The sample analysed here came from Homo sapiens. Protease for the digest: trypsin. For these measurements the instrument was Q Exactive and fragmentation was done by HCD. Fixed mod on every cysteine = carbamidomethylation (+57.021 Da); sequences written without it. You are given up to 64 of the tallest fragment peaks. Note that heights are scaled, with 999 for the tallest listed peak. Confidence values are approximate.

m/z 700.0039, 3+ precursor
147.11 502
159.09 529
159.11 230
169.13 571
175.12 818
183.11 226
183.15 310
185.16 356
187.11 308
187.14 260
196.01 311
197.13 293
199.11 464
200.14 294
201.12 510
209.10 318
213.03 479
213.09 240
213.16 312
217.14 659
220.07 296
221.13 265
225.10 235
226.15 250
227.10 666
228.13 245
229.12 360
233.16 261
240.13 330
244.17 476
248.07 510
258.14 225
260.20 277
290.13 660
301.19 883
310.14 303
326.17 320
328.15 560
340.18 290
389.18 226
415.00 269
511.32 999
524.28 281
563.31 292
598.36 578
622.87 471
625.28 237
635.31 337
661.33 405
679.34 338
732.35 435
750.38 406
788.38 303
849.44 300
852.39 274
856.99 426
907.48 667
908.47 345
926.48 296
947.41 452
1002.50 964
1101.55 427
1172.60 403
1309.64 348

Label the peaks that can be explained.
147.11 is y1 +K; 244.17 is y2 +P; 301.19 is y3 +G; 511.32 is y5 +PI; 598.36 is y6 +S; 1002.50 is y10; 1101.55 is y11 +V; 1172.60 is y12 +A; 1309.64 is y13 +H; 248.07 is b2 +SC; 226.15 is y2-H2O; 220.07 is a2; 228.13 is AVG internal; 328.15 is PET internal

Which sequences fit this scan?
SCPETLTHAVGMSESPIGPK
Est. probability: 99%

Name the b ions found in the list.
b2.

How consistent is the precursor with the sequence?
Error +1.3 ppm vs. calculated m/z 700.0030.

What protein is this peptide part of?
Tensin-3 (TNS3, Q68CZ2), residues 887 to 906.